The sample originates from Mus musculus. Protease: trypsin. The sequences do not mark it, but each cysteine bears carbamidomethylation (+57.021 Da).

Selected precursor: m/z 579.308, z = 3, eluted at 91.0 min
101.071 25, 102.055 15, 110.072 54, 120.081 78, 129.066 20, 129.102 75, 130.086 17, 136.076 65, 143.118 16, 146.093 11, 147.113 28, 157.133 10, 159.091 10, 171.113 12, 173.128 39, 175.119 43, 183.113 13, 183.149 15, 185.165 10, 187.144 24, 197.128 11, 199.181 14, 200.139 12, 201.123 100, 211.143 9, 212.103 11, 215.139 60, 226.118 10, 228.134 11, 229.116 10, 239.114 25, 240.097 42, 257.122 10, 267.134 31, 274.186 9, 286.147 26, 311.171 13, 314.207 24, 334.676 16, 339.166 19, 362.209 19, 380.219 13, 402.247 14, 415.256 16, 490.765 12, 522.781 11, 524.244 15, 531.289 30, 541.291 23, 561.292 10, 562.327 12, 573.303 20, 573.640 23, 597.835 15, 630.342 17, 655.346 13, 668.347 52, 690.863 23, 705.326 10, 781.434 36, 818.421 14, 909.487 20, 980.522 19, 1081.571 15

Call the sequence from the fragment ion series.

The precursor's neutral mass is 1734.902 Da, given m/z 579.308 and charge 3+.

y ions, from the C-terminus, starting at water plus a proton (19.018):
y1 175.119: +156.101 = R
y3 402.247: +227.128 = a gap that may be A + R, or L/I + N, or Q + V (this step gives no order)
y4 531.289: +129.042 = E
y5 668.347: +137.058 = H
y6 781.434: +113.087 = L/I
y7 909.487: +128.053 = Q
y8 980.522: +71.035 = A
y9 1081.571: +101.049 = T
Remaining mass between the last y ion and MH+: 654.34 = a gap that this step does not resolve

b series, N-terminal end first, starting from the mass of a proton (1.007):
b2 257.122: +256.115 = a mass that would fit Q + Q
b ion 655.346: +398.224 = a gap that this step does not resolve

These singly charged ions give only part of the sequence: <gap 256.115><gap 398.224>TAQLHE<gap 227.128>R. L stands for leucine or isoleucine, which have the same mass.

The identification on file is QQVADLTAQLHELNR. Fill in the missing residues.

256.115: QQ, 256.117 by calculation
398.224: VADL, 398.217 by calculation
227.128: LN, 227.127 by calculation
The peptide's calculated mass is 1734.901 Da.

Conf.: 99%
Ion assignments: 110.072 = immonium H, 668.347 = y5, 175.119 = y1, 240.097 = b2-NH3, 781.434 = y6, 531.289 = y4, 101.071 = a1, 239.114 = b2-H2O, 573.640 = precursor-NH3+++, 690.863 = y12++, 541.291 = y9++, 573.303 = precursor-H2O+++, 909.487 = y7, 980.522 = y8, 339.166 = b3-NH3, 334.676 = y5++, 524.244 = b5-H2O, 1081.571 = y9, 597.835 = y10++, 102.055 = immonium E, 402.247 = y3, 655.346 = b6, 490.765 = y8++, 257.122 = b2